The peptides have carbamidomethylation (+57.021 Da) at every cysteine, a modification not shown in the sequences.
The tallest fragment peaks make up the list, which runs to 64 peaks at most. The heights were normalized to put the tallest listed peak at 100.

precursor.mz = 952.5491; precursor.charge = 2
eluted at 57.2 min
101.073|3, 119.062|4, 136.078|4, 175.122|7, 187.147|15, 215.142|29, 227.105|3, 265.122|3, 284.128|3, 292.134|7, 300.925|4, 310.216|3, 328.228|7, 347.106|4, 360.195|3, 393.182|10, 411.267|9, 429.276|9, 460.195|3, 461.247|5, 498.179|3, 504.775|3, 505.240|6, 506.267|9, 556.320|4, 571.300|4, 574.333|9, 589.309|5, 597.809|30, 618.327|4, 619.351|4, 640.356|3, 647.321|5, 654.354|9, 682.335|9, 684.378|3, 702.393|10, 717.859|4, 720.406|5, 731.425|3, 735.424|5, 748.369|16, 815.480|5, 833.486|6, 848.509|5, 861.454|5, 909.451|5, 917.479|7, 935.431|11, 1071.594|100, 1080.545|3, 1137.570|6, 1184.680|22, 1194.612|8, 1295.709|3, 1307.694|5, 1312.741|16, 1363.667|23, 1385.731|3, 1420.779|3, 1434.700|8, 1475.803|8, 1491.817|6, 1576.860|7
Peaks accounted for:
175.122: y1
647.321: y5
748.369: y6
861.454: y7
1071.594: y9
1184.680: y10
1312.741: y11
1475.803: y12
1576.860: y13
215.142: b2
328.228: b3
429.276: b4
720.406: b6
833.486: b7
1295.709: y11-NH3
310.216: b3-H2O
411.267: b4-H2O
574.333: b5-H2O
702.393: b6-H2O
815.480: b7-H2O
187.147: a2
265.122: int(TY)
292.134: int(YQ)
393.182: int(TYQ)
506.267: int(ITYQ)
101.073: immonium Q
136.078: immonium Y
Ranking: {"TIITYQLPLITSQQER": "good, 90%"}
Modifications: none; Formula: C85H142N22O27; Calculated mass: 1903.0415 Da; Explained intensity: 60%; Protein match: Insulinase family protein (BTBSAS_30147, A0A1D2LKA1); Residues: 258-273; Measured neutral mass: 1903.084 Da

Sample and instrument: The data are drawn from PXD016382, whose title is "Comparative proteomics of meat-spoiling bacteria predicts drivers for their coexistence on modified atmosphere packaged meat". The sample: material: bacterial cells; medium: meat simulation medium; time: exponential growth phase. Protease: trypsin. For these measurements the instrument was Q Exactive HF-X and fragmentation was done by HCD.